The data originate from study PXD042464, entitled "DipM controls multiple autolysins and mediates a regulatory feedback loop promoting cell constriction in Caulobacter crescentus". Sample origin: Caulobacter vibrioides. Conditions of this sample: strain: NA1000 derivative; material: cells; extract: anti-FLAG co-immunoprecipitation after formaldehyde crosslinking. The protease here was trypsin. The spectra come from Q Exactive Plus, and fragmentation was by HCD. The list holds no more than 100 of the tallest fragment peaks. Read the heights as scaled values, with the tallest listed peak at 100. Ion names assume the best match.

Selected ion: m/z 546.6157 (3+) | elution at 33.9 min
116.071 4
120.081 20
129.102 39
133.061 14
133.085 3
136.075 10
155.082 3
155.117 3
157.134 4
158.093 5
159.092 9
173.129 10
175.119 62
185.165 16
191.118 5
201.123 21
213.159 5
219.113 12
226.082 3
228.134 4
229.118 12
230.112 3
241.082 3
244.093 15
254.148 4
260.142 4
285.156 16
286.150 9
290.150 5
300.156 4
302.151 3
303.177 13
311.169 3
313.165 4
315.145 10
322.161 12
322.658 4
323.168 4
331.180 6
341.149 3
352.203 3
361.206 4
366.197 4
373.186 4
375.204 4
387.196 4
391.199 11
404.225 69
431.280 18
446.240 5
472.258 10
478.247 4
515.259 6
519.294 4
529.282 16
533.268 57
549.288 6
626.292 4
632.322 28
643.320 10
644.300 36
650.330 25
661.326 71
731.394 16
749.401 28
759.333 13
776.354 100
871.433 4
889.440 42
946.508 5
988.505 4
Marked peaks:
175.12	y1
303.18	y2
404.23	y3
533.27	y4
661.33	y5
776.35	y6
889.44	y7
988.51	y8
260.14	b2
331.18	b3
478.25	b4
549.29	b5
650.33	b6
749.40	b7
375.20	b7^2
158.09	y1-NH3
286.15	y2-NH3
387.20	y3-NH3
515.26	y4-H2O
643.32	y5-H2O
644.30	y5-NH3
322.16	y5-H2O^2
759.33	y6-NH3
871.43	y7-H2O
632.32	b6-H2O
731.39	b7-H2O
366.20	b7-H2O^2
173.13	int. TV-CO
185.17	int. VL-CO
191.12	int. AF-CO
201.12	int. TV
213.16	int. VL
219.11	int. AF
229.12	int. LD
230.11	int. TQ
244.09	int. DQ
290.15	int. AFA
391.20	int. AFAT
120.08	F immonium
Possible sequences:
* MKAFATVLDQETQR (confident, 98%)
Modifications: none
Elemental formula: C70H116N20O23S
Monoisotopic mass: 1636.8243 Da
Precursor mass error: +0.6 ppm
From protein: DUF885 domain-containing protein (CCNA_03148, A0A0H3CAV8)
Residues: 169-182
Observed mass: 1636.825 Da